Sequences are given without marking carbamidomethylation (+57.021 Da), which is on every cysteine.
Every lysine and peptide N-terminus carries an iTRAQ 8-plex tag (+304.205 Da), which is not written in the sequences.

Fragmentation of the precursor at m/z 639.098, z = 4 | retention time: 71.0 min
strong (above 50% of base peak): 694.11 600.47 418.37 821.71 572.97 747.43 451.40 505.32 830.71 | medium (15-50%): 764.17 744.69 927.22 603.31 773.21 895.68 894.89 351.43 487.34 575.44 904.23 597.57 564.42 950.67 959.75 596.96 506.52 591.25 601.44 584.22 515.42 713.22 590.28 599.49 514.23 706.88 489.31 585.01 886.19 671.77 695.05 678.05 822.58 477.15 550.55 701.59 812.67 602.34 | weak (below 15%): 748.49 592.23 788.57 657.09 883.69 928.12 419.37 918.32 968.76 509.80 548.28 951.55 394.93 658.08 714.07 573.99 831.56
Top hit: ISIEM[+15.9949]N[+0.9840]GTLEDQLSHLK (confidence 85%)
Theoretical neutral mass: 2552.3617 Da | Bond coverage: 13 of 16 | Neutral mass: 2552.363 Da | Order not fixed by the main ion series: L9-E10, D11-L13
Peak identities:
  451.40 y1
  564.42 y2
  701.59 y3
  351.43 y3^2
  788.57 y4
  394.93 y4^2
  572.97 y7^2
  694.11 y9^2
  744.69 y10^2
  773.21 y11^2
  830.71 y12^2
  904.23 y13^2
  603.31 y13^3
  968.76 y14^2
  418.37 b1
  505.32 b2
  747.43 b4
  927.22 b14^2
  487.34 b2-H2O
  600.47 b3-H2O
  575.44 b8-H2O^2
  883.69 b13^2 or y5-H2O
  419.37 b1+i
  506.52 b2+i
  601.44 b3-H2O+i
  748.49 b4+i

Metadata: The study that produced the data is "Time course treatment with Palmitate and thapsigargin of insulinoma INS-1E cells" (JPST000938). The biological material was derived from Rattus rattus. Conditions of this sample: material: INS-1E insulinoma cells; strain: INS-1E. For digestion, trypsin was used. MS/MS on LTQ Orbitrap Velos, fragmentation by CID. Fragment m/z values are accurate only to about 0.5.